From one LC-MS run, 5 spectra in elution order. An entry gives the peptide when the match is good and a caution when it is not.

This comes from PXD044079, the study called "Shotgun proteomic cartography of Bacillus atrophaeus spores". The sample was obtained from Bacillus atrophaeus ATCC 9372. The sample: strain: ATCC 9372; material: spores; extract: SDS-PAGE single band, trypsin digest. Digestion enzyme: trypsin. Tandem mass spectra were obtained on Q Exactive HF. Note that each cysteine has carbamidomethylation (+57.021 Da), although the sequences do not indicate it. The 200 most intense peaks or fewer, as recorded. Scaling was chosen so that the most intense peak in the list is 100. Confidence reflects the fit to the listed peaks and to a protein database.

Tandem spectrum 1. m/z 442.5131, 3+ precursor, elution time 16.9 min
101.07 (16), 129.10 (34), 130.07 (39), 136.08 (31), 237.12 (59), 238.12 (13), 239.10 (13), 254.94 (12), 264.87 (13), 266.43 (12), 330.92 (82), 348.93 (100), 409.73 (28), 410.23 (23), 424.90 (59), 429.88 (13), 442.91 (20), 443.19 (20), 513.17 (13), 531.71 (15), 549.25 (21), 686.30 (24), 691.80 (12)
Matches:
1. TYDEMHCNQK (prob. 0.60)
Neutral mass: 1324.517 Da
Assignments: Imm-Q (101.07); y1-18 (129.10); Imm-Y (136.08); a2 (237.12); a2 13C (238.12); internal DEMH (513.17); y4 (549.25); y5 (686.30)

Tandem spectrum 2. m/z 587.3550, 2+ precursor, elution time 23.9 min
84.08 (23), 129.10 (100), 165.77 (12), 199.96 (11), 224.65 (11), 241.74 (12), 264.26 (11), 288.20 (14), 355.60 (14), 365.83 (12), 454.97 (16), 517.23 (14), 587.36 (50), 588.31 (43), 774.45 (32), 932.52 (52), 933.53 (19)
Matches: not identified
Neutral mass: 1172.695 Da

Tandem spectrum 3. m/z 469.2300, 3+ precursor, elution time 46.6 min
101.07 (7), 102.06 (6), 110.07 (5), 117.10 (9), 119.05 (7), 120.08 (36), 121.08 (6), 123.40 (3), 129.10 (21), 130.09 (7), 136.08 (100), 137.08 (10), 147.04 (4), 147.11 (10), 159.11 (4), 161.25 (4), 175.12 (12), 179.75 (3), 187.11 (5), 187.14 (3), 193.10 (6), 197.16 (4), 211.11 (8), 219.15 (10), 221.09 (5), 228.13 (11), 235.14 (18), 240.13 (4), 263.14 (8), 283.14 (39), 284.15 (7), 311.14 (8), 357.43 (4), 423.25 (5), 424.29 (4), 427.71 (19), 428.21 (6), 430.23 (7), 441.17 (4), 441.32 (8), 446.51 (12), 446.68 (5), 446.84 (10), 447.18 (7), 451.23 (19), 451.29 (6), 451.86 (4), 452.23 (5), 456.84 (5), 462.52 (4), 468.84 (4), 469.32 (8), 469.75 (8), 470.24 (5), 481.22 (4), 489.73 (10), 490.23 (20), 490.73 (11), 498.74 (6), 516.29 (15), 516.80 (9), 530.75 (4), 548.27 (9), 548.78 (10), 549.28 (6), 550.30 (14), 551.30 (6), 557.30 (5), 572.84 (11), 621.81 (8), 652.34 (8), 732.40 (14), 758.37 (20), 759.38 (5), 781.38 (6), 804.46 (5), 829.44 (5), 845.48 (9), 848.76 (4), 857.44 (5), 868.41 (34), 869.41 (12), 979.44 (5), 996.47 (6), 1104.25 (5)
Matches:
1. YFVQSEADRYK (prob. 0.99)
Modified residues: none; Bond coverage: 7 of 10; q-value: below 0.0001; Organism: Bacillus atrophaeus; Neutral mass: 1404.668 Da
Assignments: Imm-Q (101.07); Imm-E (102.06); Imm-F (120.08); Imm-F 13C (121.08); y1-18 (129.10); y1-17 (130.09); Imm-Y (136.08); Imm-Y 13C (137.08); y1 (147.11); internal VQ (228.13); a2 (283.14); a2 13C (284.15); b2 (311.14); y8-18^2+ (489.73); y8-17^2+ (490.23); y8-17^2+ 13C (490.73); y8^2+ (498.74); y9^2+ (548.27); y9^2+ 13C (548.78); y9^2+ 13C2 (549.28); y10^2+ (621.81); y5 (652.34); y6 (781.38); y7 (868.41); y7 13C (869.41); y8-17 (979.44); y8 (996.47)
Probable second peptide in the scan: LRSEASNVVFER (3+, m/z 469.58): y1 (175.12); y4 (550.30); b5 (557.30); b7 (758.37); b8 (857.44)

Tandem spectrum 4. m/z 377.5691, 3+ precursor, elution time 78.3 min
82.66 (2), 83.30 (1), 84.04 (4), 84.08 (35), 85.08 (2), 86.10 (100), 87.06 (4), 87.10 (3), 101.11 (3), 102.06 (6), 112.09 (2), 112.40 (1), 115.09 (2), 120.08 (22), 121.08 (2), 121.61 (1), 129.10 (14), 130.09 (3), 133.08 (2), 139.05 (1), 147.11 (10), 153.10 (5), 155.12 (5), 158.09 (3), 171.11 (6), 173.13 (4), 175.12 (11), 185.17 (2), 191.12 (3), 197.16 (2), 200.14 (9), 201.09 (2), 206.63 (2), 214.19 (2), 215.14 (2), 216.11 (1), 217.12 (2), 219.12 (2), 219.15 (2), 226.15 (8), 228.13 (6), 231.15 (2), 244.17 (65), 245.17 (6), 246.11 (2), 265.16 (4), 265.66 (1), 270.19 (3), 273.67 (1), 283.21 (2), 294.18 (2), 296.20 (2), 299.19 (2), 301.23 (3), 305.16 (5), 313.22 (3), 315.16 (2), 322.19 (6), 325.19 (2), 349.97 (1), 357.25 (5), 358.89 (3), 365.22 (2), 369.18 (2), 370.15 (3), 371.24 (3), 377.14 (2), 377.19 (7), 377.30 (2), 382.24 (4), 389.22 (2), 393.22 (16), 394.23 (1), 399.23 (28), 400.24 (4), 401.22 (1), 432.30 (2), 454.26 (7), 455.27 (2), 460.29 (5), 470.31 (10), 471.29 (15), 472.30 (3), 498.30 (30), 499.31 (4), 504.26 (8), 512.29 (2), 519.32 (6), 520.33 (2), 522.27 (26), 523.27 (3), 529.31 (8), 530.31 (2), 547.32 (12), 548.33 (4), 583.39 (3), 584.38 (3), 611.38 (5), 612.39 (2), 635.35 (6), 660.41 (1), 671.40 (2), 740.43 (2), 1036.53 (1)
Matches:
1. KIAFSINIPK (prob. 0.99)
Modified residues: none; Bond coverage: 7 of 9; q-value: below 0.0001; Organism: Bacillus atrophaeus; Neutral mass: 1129.685 Da
Assignments: Imm-K-17 (84.08); Imm-K-17 13C (85.08); Imm-L/I (86.10); Imm-N (87.06); Imm-L/I 13C (87.10); a1 (101.11); Imm-F (120.08); Imm-F 13C (121.08); y1-18 (129.10); y1-17 (130.09); y1 (147.11); internal IN-28 (200.14); a2 (214.19); y2-18 (226.15); internal IN (228.13); y2 (244.17); y2 13C (245.17); b5-18^2+ (265.16); b5-18^2+ 13C (265.66); b3-17 (296.20); b3 (313.22); internal SIN (315.16); internal NIP (325.19); y3 (357.25); a4 (432.30); y4-17 (454.26); y4-17 13C (455.27); b4 (460.29); y4 (471.29); y4 13C (472.30); a5 (519.32); a5 13C (520.33); b5-18 (529.31); b5-18 13C (530.31); b5 (547.32); b5 13C (548.33); y5 (584.38); b6 (660.41); y6 (671.40)
Probable second peptide in the scan: RLEVLEAFR (3+, m/z 378.22): y1 (175.12); y2 (322.19); y3 (393.22); b3 (399.23); b4 (498.30); y4 (522.27); b5 (611.38); y5 (635.35); b6 (740.43)

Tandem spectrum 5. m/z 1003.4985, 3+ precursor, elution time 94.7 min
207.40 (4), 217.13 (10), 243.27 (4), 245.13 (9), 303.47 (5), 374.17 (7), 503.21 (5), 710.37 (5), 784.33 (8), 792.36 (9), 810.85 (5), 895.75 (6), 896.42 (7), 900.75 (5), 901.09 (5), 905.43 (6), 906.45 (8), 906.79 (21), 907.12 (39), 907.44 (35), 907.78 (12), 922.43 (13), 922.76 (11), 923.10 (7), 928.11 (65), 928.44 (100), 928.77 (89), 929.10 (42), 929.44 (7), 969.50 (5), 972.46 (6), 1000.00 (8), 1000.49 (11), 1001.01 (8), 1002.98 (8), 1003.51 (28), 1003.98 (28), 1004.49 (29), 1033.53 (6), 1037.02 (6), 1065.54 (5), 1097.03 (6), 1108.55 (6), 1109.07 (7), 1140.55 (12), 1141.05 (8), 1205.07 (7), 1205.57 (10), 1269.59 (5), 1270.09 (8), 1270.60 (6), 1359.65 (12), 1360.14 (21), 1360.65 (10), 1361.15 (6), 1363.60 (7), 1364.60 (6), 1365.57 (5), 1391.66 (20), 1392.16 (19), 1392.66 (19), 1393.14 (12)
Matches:
1. LIPFEESGHGLFFDEKEKLNNEIM[Oxidation]R (prob. 0.90)
Modified residues: oxidation on M24; Bond coverage: 9 of 24; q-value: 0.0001; Organism: Bacillus atrophaeus; Neutral mass: 3007.474 Da
Assignments: internal PFE (374.17); y6 (792.36); y22^3+ (895.75); y16^2+ (1000.00); y8 (1033.53); y18^2+ (1097.03); y19-64^2+ (1108.55); y19^2+ (1140.55); y19^2+ 13C (1141.05); y20^2+ (1205.07); y20^2+ 13C (1205.57); y21^2+ (1269.59); y21^2+ 13C (1270.09); y21^2+ 13C2 (1270.60); y23-64^2+ (1359.65); y23-64^2+ 13C (1360.14); y23-64^2+ 13C2 (1360.65); y23-64^2+ 13C3 (1361.15); y23^2+ (1391.66); y23^2+ 13C (1392.16); y23^2+ 13C2 (1392.66)